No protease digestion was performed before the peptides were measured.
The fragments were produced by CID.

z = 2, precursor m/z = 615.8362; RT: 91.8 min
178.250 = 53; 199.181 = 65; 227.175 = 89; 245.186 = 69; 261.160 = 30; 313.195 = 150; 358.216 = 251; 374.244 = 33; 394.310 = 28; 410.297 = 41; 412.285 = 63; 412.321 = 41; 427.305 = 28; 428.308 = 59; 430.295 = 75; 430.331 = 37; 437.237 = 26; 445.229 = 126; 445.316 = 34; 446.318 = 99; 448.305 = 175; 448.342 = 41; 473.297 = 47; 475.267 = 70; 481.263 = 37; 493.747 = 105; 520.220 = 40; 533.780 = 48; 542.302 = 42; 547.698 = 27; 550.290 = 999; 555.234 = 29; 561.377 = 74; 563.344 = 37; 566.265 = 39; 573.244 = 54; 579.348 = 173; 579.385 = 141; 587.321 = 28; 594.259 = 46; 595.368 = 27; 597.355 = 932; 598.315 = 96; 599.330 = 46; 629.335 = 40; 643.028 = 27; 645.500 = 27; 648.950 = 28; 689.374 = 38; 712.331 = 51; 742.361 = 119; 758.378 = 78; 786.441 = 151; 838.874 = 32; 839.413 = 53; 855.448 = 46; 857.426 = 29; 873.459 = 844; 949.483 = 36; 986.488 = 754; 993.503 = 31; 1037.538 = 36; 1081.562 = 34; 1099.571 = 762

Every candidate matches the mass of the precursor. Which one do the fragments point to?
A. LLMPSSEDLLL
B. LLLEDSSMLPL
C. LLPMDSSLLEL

A, that is, LLMPSSEDLLL. Matches among the b and y ions: 11 for A, 3 for B and 2 for C.

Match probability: 99%
Assignments:
- 199.181: a2
- 227.175: b2
- 245.186: y2
- 358.216: b3
- 473.297: y4
- 542.302: b5
- 629.335: b6
- 689.374: y6
- 758.378: b7
- 855.448: y8-H2O
- 873.459: y8
- 986.488: b9
- 1081.562: b10-H2O
- 1099.571: b10